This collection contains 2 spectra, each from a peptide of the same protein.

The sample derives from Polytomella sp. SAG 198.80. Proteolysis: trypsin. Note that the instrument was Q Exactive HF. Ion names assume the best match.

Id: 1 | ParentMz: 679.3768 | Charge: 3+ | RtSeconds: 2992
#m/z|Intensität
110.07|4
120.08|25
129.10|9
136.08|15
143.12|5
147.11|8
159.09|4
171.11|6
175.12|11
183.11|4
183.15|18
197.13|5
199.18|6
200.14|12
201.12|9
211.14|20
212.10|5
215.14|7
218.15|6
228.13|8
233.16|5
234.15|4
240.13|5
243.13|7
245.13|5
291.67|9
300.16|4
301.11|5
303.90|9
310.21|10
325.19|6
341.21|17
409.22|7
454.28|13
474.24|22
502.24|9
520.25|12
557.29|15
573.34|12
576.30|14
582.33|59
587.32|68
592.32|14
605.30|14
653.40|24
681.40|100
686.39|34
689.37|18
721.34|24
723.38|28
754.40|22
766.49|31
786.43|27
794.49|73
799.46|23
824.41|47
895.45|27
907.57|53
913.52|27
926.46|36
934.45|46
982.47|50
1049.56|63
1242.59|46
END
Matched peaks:
147.11,y1+ +K
576.30,y5+
723.38,y6+ +F
824.41,y7+ +T
895.45,y8+ +A
982.47,y9+ +S
454.28,b4+
582.33,b5+ +Q
291.67,b5++
681.40,b6+ +V
341.21,b6++
794.49,b7+ +L
907.57,b8+ +L
129.10,y1-H2O+
653.40,a6+
766.49,a7+
325.19,int(PVQ)
120.08,F immonium
Plausible peptides:
1. RTPVQVLLFSATFNDTVK (confidence 0.99)

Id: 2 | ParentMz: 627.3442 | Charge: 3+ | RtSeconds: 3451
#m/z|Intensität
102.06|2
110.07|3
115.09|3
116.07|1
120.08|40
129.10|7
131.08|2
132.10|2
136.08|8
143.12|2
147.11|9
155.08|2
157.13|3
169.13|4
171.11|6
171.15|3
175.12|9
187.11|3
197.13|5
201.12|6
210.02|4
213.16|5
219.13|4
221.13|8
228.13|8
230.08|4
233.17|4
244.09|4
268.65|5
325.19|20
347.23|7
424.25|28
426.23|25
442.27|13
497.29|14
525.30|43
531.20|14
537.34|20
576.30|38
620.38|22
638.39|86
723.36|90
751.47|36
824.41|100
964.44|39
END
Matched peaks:
147.11,y1+ +K
347.23,y3+ +TV
576.30,y5+ +ND
723.36,y6+ +F
824.41,y7+ +T
426.23,b4+
525.30,b5+ +V
638.39,b6+ +L
751.47,b7+ +L
129.10,y1-H2O+
620.38,b6-H2O+
171.11,a2+
169.13,int(PV-CO)
197.13,int(PV)
201.12,int(TV)
213.16,int(VL)
228.13,int(VQ)
230.08,int(ND)
325.19,int(PVQ)
424.25,int(PVQV)
537.34,int(PVQVL)
120.08,F immonium
Plausible peptides:
1. TPVQVLLFSATFNDTVK (confidence 0.98)

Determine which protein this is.
RNA helicase (PPAR00522_LOCUS22734, A0A7S0YU80, Polytomella parva).

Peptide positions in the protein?
RTPVQVLLFSATFNDTVK (224-241), TPVQVLLFSATFNDTVK (225-241).

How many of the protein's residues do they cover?
That is 18 of 451 residues, so 4%.